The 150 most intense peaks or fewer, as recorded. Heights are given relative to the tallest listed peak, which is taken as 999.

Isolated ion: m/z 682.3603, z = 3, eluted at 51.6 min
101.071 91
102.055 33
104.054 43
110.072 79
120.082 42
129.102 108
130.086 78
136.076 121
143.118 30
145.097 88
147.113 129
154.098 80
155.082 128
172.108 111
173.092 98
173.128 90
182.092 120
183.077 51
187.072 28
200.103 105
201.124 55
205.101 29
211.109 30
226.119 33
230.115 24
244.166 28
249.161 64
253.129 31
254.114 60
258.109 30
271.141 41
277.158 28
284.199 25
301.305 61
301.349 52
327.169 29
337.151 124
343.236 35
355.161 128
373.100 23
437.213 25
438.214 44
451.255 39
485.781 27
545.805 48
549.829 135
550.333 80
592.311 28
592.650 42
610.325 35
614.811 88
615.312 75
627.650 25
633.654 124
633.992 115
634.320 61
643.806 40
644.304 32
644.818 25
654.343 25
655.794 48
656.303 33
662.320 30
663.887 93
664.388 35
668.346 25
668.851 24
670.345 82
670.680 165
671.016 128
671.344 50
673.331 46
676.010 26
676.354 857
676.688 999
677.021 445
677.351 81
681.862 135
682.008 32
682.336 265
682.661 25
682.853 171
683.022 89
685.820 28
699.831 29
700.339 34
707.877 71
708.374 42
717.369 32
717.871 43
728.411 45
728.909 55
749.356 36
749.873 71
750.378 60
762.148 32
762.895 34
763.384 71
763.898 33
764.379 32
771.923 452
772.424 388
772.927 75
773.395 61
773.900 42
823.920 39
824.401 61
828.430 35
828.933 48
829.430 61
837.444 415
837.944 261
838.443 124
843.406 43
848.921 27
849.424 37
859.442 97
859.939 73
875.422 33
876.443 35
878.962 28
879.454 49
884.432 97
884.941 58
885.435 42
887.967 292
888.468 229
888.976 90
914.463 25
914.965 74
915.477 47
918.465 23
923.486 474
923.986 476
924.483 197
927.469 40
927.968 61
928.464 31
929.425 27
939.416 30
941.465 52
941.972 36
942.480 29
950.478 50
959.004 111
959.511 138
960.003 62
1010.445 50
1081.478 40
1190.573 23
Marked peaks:
147.113 y1
343.236 y3
549.829 y9^2
663.887 y11^2
728.411 y12^2
771.923 y13^2
837.444 y14^2
887.967 y15^2
592.311 y15^3
923.486 y16^2
959.004 y17^2
200.103 b2
271.141 b3
129.102 y1-H2O
130.086 y1-NH3
828.933 y14-NH3^2
878.962 y15-H2O^2
879.454 y15-NH3^2
182.092 b2-H2O
183.077 b2-NH3
253.129 b3-H2O
254.114 b3-NH3
355.161 b4-NH3
843.406 b15-NH3^2
941.465 b17-NH3^2
101.071 a1
172.108 a2
676.354 p-H2O^3
145.097 AT-CO internal
155.082 AT-H2O internal
173.092 AT internal
173.128 TV-CO internal
201.124 TV internal
102.055 imm. E
104.054 imm. M
550.333 y9^2 isotope
592.650 y15^3 isotope
664.388 y11^2 isotope
676.688 p-H2O^3 isotope
677.021 p-H2O^3 2nd isotope
677.351 p-H2O^3 3rd isotope
728.909 y12^2 isotope
772.424 y13^2 isotope
772.927 y13^2 2nd isotope
829.430 y14-NH3^2 isotope
837.944 y14^2 isotope
838.443 y14^2 2nd isotope
888.468 y15^2 isotope
888.976 y15^2 2nd isotope
923.986 y16^2 isotope
924.483 y16^2 2nd isotope
941.972 b17-NH3^2 isotope
942.480 b17-NH3^2 2nd isotope
959.511 y17^2 isotope
Plausible peptides:
1. QAATMSEVEWRGRTVPVK - 0.99
Modifications: none; Formula: C88H145N27O27S; Matched intensity: 63%; Bond coverage: 10 of 17; Organism: Mus musculus; Order taken from the database: V8-E9, W10-V15, P16-V17

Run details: Source species: Mus musculus. Brain regions lysed in SDS; MED FASP digestion with LysC then trypsin without cysteine alkylation; LC-MS/MS on Q Exactive HF; MaxQuant analysis with total protein approach quantification. The protease used was trypsin. The instrument in this experiment was Q Exactive HF; ions were fragmented by HCD.